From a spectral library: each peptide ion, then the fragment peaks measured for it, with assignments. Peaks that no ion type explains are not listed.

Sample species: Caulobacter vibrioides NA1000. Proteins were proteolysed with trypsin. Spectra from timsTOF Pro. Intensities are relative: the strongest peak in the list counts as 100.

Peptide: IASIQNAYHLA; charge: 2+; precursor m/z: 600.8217
272.159,16 "b3"
329.184,13 "int SIQ"
340.198,54 "y3"
486.208,27 "int NAYH"
490.755,9 "b9-H2O(2+)"
491.242,24 "b9-NH3(2+)"
503.264,38 "y4"
556.301,25 "b10(2+)"
574.293,30 "y5"
591.815,17 "p-H2O(2+)"
688.339,47 "y6"
799.365,66 "y7-NH3"
816.403,100 "y7"
929.484,36 "y8"
1016.514,100 "y9"
1087.548,70 "y10"
Confidence in the match: secure, 99%